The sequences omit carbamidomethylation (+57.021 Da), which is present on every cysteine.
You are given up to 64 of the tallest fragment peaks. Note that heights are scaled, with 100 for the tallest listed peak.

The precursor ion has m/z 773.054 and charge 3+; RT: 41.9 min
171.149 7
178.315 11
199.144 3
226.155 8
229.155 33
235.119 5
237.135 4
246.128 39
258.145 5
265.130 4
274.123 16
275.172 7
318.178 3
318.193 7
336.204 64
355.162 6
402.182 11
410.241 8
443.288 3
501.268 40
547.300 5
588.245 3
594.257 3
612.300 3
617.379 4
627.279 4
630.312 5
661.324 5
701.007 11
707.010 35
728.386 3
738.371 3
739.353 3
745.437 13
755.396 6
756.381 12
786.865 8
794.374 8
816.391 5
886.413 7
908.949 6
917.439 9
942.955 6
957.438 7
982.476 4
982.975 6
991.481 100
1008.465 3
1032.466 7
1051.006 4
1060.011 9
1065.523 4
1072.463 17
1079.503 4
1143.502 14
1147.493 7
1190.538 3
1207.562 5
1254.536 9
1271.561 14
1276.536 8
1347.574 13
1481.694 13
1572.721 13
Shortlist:
#1 VVHPLAQPKAEDDTWEPEQK (near certain, 99%)
Formula: C103H157N27O34; Monoisotopic mass: 2316.1386 Da; Explained intensity: 62%; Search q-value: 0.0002; Observed mass: 2316.140 Da
Assignments: 171.149 [a2] | 199.144 [b2] | 226.155 [PK internal] | 235.119 [HP internal] | 237.135 [VH internal] | 258.145 [y2-NH3] | 275.172 [y2] | 318.193 [b3-H2O] | 336.204 [b3] | 355.162 [PEQ internal] | 410.241 [PLAQ internal] | 501.268 [y4] | 612.300 [y5-H2O] | 617.379 [b6] | 630.312 [y5] | 661.324 [y17^3] | 707.010 [y18^3] | 745.437 [b7] | 786.865 [y13^2] | 816.391 [y6] | 886.413 [y15^2] | 908.949 [b16^2] | 917.439 [y7] | 942.955 [y16^2] | 982.476 [y17-H2O^2] | 982.975 [y17-NH3^2] | 991.481 [y17^2] | 1032.466 [y8] | 1051.006 [y18-H2O^2] | 1060.011 [y18^2] | 1147.493 [y9] | 1276.536 [y10] | 1347.574 [y11] | 1572.721 [y13]

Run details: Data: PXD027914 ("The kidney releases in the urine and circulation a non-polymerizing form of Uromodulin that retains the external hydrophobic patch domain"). Taxonomy: Homo sapiens. The sample: method: Orbitrap Fusion Lumos, trypsin digest, EThcD. The peptides result from digestion with trypsin. Fragmentation method: HCD.